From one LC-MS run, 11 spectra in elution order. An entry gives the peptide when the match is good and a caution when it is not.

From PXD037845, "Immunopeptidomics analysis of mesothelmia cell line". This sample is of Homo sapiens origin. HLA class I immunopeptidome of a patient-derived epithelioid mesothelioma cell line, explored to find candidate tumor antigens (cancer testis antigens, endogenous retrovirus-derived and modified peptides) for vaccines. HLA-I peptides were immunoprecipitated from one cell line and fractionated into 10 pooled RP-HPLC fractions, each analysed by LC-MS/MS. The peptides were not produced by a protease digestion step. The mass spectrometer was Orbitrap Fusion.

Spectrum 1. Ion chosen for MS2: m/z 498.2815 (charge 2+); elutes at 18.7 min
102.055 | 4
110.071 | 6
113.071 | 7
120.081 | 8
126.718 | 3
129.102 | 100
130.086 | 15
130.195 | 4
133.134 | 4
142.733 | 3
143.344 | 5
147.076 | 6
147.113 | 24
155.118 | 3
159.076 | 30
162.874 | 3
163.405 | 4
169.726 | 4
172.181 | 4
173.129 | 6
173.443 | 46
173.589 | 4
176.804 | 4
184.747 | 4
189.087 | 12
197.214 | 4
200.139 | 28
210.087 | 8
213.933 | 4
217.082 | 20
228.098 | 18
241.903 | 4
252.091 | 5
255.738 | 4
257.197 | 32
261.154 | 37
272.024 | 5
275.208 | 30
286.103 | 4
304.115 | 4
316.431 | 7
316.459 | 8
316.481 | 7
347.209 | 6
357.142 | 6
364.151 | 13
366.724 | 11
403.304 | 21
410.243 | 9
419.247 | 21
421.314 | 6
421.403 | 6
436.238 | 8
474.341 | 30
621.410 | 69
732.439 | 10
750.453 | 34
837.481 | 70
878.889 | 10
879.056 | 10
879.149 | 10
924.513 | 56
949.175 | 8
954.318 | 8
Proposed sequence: ASSEFAKKK, very high
Mass error: +3.7 ppm | Bonds covered: 8 of 8 | Order not shown by the fragments: none
Peaks accounted for:
ion	m/z
E immonium	102.055
F immonium	120.081
y_1-H2O+	129.102
y_1-NH3+	130.086
y_1+	147.113
b_2+	159.076
int. SE-CO	189.087
int. AK	200.139
int. SE	217.082
b_3-H2O+	228.098
y_2-H2O+	257.197
y_2+	275.208
int. SSE-H2O	286.103
int. SSE	304.115
int. FAK	347.209
b_4-H2O+	357.142
int. SEF	364.151
y_6-H2O++	366.724
y_3+	403.304
y_7-H2O++	410.243
y_7++	419.247
y_4+	474.341
y_5+	621.410
y_6-H2O+	732.439
y_6+	750.453
y_7+	837.481
y_8+	924.513

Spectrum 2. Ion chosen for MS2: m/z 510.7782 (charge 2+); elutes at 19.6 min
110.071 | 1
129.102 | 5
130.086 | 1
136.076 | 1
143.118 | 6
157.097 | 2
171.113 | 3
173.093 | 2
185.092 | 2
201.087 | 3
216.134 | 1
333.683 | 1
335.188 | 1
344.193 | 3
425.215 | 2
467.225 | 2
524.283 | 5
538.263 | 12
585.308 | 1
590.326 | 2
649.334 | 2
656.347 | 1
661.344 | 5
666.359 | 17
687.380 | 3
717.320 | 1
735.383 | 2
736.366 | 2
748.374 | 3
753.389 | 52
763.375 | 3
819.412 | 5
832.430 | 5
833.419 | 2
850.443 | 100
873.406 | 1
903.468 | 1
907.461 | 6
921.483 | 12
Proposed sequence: VAPSKAREY, very high
Mass error: +1.8 ppm | Bonds covered: 6 of 8 | Order not shown by the fragments: R7-Y9
Peaks accounted for:
ion	m/z
Y immonium	136.076
a_2+	143.118
int. PS-CO	157.097
b_2+	171.113
int. PS	185.092
int. SK	216.134
y_5++	333.683
y_3+	467.225
y_4+	538.263
y_5-NH3+	649.334
y_5+	666.359
y_6-H2O+	735.383
y_6-NH3+	736.366
y_6+	753.389
y_7-H2O+	832.430
y_7-NH3+	833.419
y_7+	850.443
y_8-H2O+	903.468
y_8+	921.483
Likely also present: AEASHVSRY, 2+, precursor 510.25. Ions: b_2+ 201.087, y_3+ 425.215, y_4+ 524.283, y_5+ 661.344, y_6+ 748.374, y_7+ 819.412

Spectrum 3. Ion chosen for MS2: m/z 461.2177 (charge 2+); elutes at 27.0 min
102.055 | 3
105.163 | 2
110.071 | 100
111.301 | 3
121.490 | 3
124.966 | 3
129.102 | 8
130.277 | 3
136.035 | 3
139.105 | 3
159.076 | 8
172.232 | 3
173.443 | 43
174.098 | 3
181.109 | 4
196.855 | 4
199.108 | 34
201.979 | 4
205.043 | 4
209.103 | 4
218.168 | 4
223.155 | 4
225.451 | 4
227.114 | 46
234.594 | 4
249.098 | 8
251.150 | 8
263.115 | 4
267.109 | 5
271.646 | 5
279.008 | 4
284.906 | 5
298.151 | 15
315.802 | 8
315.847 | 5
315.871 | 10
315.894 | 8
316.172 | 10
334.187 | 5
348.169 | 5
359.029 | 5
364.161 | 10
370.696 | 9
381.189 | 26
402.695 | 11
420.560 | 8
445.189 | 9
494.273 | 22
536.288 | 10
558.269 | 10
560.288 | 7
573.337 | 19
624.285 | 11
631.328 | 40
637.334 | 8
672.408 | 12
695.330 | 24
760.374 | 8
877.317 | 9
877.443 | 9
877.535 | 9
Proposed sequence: PEHLM[Oxidation]AHA, very high
Mass error: +3.7 ppm | Bonds covered: 4 of 7 | Order not shown by the fragments: P1-H3, H7-A8
Peaks accounted for:
ion	m/z
E immonium	102.055
H immonium	110.071
a_2+	199.108
y_2-H2O+	209.103
y_2+	227.114
y_3+	298.151
b_6++	348.169
b_3+	364.161
y_4-CH4SO+	381.189
y_4+	445.189
y_5-CH4SO+	494.273
y_5+	558.269
b_5-CH4SO+	560.288
b_5+	624.285
b_6+	695.330
y_7-CH4SO+	760.374

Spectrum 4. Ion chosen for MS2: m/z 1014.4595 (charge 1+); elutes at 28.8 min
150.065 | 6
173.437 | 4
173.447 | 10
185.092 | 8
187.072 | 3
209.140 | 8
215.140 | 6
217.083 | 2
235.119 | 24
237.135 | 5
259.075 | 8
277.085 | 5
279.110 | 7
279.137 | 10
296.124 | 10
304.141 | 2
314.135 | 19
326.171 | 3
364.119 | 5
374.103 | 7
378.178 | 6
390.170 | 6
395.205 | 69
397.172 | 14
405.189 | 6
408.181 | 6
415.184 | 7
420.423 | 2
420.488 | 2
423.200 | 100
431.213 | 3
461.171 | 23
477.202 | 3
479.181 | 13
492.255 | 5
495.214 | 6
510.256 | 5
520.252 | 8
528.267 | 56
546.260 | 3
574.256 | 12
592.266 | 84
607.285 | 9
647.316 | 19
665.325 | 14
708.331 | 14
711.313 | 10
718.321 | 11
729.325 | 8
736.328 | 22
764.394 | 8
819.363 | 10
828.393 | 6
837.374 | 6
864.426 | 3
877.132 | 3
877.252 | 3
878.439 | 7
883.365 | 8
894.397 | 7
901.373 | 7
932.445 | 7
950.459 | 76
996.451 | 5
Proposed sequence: GEVHPSEM[Oxidation]I, very high
Mass error: +3.4 ppm | Bonds covered: 7 of 8 | Order not shown by the fragments: G1-E2
Peaks accounted for:
ion	m/z
b_2+	187.072
y_2-CH4SO+	215.140
y_2+	279.137
int. PSE-H2O	296.124
int. PSE	314.135
int. SEM[Oxidation]	364.119
y_3-H2O+	390.170
a_4+	395.205
b_4-H2O+	405.189
y_3+	408.181
b_4+	423.200
y_4-CH4SO+	431.213
int. PSEM[Oxidation]	461.171
y_4-H2O+	477.202
a_5+	492.255
y_4+	495.214
b_5+	520.252
y_5-CH4SO+	528.267
y_5-H2O+	574.256
y_5+	592.266
b_6+	607.285
y_6-CH4SO+	665.325
a_7+	708.331
y_6-H2O+	711.313
b_7-H2O+	718.321
y_6+	729.325
b_7+	736.328
y_7-CH4SO+	764.394
b_8-CH4SO+	819.363
y_7+	828.393
b_8+	883.365
parent-CH4SO+	950.459
parent-H2O+	996.451

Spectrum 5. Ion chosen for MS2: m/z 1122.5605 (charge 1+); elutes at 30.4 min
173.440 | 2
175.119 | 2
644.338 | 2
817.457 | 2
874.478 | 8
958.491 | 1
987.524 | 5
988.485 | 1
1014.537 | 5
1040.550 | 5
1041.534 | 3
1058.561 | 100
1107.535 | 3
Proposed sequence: GTM[Oxidation]NLGGSLTR, low
Peaks accounted for:
ion	m/z
y_1+	175.119
y_8+	817.457
parent-CH4SO+	1058.561

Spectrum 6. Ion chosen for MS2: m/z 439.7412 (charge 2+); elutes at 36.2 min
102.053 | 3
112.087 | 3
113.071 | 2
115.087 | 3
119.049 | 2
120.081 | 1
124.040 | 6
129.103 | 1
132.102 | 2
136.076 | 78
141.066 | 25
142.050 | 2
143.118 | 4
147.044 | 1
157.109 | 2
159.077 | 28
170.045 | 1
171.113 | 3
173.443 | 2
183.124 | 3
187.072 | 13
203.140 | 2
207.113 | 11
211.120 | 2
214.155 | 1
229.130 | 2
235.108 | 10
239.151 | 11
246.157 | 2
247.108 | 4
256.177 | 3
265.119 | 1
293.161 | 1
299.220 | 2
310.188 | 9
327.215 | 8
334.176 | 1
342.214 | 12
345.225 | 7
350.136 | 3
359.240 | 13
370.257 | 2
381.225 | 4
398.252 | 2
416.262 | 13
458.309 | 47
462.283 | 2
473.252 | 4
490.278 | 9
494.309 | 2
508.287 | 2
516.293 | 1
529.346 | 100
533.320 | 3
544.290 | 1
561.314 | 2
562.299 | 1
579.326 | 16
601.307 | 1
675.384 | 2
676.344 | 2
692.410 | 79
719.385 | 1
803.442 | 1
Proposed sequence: GEYAVRAI, very high
Mass error: +2.4 ppm | Bonds covered: 6 of 7 | Order not shown by the fragments: G1-E2
Peaks accounted for:
ion	m/z
R-NH3 immonium	112.087
y_1+	132.102
Y immonium	136.076
int. AV-CO	143.118
a_2+	159.077
int. AV	171.113
b_2+	187.072
y_2+	203.140
int. YA-CO	207.113
int. YA	235.108
int. VR	256.177
int. AVR	327.215
int. YAV	334.176
y_3-NH3+	342.214
b_3+	350.136
y_3+	359.240
int. AVRA	398.252
y_4+	458.309
int. YAVR	490.278
y_5+	529.346
y_6-NH3+	675.384
b_6+	676.344
y_6+	692.410
y_7-H2O+	803.442

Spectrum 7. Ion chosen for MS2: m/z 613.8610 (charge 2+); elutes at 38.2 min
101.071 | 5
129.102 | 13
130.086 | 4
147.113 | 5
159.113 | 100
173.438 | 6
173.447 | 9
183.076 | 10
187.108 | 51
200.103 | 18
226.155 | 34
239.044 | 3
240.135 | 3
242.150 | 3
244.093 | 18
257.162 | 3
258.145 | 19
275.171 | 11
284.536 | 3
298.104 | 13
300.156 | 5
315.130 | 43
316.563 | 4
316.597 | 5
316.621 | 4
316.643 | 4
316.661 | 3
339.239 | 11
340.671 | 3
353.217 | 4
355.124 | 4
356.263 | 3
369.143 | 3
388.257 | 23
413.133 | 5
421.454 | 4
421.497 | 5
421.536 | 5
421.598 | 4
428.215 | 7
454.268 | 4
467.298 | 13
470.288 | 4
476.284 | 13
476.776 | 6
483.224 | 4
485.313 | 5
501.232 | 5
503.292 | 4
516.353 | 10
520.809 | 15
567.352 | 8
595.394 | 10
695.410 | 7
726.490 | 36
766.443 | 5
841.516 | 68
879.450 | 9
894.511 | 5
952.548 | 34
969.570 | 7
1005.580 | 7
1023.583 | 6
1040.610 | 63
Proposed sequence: SVAQDIPKLQK, very high
Mass error: +3.6 ppm | Bonds covered: 8 of 10 | Order not shown by the fragments: S1-V2, I6-P7
Peaks accounted for:
ion	m/z
Q immonium	101.071
y_1-H2O+	129.102
y_1-NH3+	130.086
y_1+	147.113
a_2+	159.113
b_2+	187.108
int. AQ	200.103
int. PK	226.155
b_3-H2O+	240.135
int. LQ	242.150
int. QD	244.093
y_2-H2O+	257.162
b_3+	258.145
y_2+	275.171
int. AQD	315.130
int. IPK	339.239
y_3+	388.257
int. AQDI	428.215
int. DIPK	454.268
int. PKLQ	467.298
y_8-H2O++	476.284
b_9++	476.776
b_5-H2O+	483.224
b_5+	501.232
y_4+	516.353
y_9++	520.809
y_6+	726.490
y_7+	841.516
b_9+	952.548
y_8+	969.570
y_9-NH3+	1023.583
y_9+	1040.610

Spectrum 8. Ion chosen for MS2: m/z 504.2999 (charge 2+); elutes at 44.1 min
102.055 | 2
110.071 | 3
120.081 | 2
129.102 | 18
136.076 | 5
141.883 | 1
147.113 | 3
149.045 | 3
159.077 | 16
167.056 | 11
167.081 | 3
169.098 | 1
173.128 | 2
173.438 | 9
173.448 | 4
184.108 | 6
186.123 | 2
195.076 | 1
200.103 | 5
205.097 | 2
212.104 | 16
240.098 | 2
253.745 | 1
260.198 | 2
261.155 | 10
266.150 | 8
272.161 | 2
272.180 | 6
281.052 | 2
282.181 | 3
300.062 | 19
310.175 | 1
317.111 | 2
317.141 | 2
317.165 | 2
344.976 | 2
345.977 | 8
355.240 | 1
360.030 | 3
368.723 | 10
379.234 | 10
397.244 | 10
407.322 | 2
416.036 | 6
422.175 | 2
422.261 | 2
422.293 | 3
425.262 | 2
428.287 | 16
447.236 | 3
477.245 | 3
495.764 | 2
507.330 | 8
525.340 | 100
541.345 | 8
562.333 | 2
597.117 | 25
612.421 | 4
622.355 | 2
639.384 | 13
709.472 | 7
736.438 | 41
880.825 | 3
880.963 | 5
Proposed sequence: SALPNPPALK, very high
Mass error: +4.1 ppm | Bonds covered: 7 of 9 | Order not shown by the fragments: S1-A2, P7-A8
Peaks accounted for:
ion	m/z
y_1-H2O+	129.102
y_1+	147.113
b_2+	159.077
int. PA	169.098
int. PN-CO	184.108
int. PN	212.104
y_2+	260.198
int. PPA	266.150
b_3+	272.161
int. ALP	282.181
y_7++	368.723
int. PPAL	379.234
y_8++	425.262
y_4+	428.287
int. PNPPA	477.245
y_5+	525.340
y_6-NH3+	622.355
y_6+	639.384
y_7+	736.438

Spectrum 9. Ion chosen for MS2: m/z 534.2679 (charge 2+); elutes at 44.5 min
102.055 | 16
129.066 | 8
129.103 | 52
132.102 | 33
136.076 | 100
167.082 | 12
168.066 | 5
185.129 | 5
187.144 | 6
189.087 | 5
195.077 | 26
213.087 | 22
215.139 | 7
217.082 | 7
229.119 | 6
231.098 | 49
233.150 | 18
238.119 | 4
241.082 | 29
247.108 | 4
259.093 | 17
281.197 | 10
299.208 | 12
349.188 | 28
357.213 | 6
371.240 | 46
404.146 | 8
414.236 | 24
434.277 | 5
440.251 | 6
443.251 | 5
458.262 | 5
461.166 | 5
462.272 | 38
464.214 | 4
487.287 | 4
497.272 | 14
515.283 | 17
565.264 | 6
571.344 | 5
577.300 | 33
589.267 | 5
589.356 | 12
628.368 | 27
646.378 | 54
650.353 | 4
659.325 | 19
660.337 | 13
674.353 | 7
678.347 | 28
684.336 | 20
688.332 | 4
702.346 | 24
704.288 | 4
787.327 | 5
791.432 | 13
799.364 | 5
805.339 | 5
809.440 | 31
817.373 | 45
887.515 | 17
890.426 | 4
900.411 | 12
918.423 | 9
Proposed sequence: EEYGKIDTI, very high
Mass error: +2.8 ppm | Bonds covered: 5 of 8 | Order not shown by the fragments: K5-D7
Peaks accounted for:
ion	m/z
a_1+	102.055
y_1+	132.102
Y immonium	136.076
int. DT-CO	189.087
y_2-H2O+	215.139
int. DT	217.082
int. ID	229.119
a_2+	231.098
y_2+	233.150
b_2-H2O+	241.082
b_2+	259.093
int. GKI	299.208
int. YGK	349.188
int. KID	357.213
b_3-H2O+	404.146
int. GKID	414.236
y_4-H2O+	443.251
int. KIDT	458.262
b_4-H2O+	461.166
int. YGKI	462.272
y_5-H2O+	571.344
b_5-H2O+	589.267
y_5+	589.356
y_6-H2O+	628.368
y_6+	646.378
b_6-H2O+	702.346
y_7-H2O+	791.432
y_7+	809.440
b_7-H2O+	817.373
b_8-H2O+	918.423

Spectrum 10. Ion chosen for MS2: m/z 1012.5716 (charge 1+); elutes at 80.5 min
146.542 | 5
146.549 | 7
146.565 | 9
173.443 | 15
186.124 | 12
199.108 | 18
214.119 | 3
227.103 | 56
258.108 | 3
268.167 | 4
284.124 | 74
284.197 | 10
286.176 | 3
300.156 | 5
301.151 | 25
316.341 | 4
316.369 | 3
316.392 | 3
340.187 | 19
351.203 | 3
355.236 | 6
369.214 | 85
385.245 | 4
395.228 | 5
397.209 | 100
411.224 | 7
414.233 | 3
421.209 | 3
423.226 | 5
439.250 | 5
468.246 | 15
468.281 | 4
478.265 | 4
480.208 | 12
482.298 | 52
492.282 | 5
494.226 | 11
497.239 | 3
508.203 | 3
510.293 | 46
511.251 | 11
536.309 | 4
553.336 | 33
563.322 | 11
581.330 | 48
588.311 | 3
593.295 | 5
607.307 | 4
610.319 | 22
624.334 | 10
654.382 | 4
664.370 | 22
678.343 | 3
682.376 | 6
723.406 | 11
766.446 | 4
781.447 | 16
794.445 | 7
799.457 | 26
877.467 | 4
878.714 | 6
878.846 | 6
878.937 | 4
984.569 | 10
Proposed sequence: NVPEGLLATV, moderate; else PEGIINIVSA, very low
Another sequence also explains some of the peaks.
Peaks accounted for for the first candidate:
ion	m/z
a_2+	186.124
b_2+	214.119
y_4-H2O+	385.245
b_5-NH3+	480.208
b_5+	497.239
b_6-NH3+	593.295
b_6+	610.319
b_7+	723.406
a_8+	766.446
y_8-H2O+	781.447
b_8+	794.445
y_8+	799.457
b_9-H2O+	877.467
Likely also present: PELQITNVV, 1+, precursor 1012.57. Ions: b_2+ 227.103, b_3+ 340.187, b_4+ 468.246, b_5+ 581.330, b_6+ 682.376

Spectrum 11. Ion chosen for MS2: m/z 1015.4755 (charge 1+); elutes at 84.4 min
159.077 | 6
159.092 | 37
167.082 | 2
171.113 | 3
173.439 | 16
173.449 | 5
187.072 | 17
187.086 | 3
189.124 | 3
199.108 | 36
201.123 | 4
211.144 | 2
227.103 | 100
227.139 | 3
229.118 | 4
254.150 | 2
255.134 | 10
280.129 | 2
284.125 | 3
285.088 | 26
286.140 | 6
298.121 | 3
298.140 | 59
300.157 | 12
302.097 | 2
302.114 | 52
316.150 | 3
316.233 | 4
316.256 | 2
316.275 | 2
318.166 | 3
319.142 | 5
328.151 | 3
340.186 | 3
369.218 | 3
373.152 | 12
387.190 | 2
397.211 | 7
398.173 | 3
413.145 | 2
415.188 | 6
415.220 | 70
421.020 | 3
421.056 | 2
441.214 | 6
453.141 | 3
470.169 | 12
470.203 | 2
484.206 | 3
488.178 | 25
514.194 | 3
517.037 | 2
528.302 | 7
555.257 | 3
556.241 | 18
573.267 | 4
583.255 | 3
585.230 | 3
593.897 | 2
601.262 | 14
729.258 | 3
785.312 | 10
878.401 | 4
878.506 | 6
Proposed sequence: GEWDLPEAV, very high
Mass error: +2.4 ppm | Bonds covered: 6 of 8 | Order not shown by the fragments: G1-E2, A8-V9
Peaks accounted for:
ion	m/z
a_2+	159.077
W immonium	159.092
y_2-H2O+	171.113
b_2+	187.072
y_2+	189.124
int. PEA-H2O	280.129
int. PEA	298.140
y_3-H2O+	300.157
y_3+	318.166
int. LPE	340.186
b_3+	373.152
y_4-H2O+	397.211
y_4+	415.220
b_4-H2O+	470.169
b_4+	488.178
y_5+	528.302
a_5+	573.267
b_5-H2O+	583.255
b_5+	601.262